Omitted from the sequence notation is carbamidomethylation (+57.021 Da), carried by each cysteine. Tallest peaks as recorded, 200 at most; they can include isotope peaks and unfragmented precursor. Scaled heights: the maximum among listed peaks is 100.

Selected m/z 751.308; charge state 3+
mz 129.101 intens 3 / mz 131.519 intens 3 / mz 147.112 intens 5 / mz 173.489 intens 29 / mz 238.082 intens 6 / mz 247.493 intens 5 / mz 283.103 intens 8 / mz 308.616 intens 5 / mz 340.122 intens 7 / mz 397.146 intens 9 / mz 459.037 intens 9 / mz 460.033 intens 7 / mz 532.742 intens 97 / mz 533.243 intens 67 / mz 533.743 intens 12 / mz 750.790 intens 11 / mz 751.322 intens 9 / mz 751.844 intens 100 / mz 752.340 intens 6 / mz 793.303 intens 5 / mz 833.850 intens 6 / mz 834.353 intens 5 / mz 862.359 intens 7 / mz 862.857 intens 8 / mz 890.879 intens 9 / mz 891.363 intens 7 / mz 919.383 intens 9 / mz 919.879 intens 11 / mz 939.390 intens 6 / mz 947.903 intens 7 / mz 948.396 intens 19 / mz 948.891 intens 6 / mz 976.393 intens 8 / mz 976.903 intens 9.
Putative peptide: EGGGGGGGGGGEEEEEEEASSEKK (90%)
Modified residues: none
Matched intensity: 23%
Neutral mass: 2250.902 Da
Order not shown by the fragments: E1-G4, G10-K23
Assignments:
| m/z | ion |
|---|---|
| 147.112 | y1 |
| 833.850 | y15(2+) |
| 862.359 | y16(2+) |
| 890.879 | y17(2+) |
| 919.383 | y18(2+) |
| 947.903 | y19(2+) |
| 976.393 | y20(2+) |
| 129.101 | y1-H2O |
| 939.390 | y19-NH3(2+) |
| 283.103 | b4-H2O |
| 340.122 | b5-H2O |
| 397.146 | b6-H2O |
| 834.353 | y15(2+) iso1 |
| 862.857 | y16(2+) iso1 |
| 919.879 | y18(2+) iso1 |
| 976.903 | y20(2+) iso1 |

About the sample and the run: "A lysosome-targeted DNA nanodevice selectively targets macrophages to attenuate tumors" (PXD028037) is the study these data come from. Sample from Mus musculus. Protease for the digest: trypsin. Instrument: Orbitrap Fusion Lumos; fragmentation: HCD.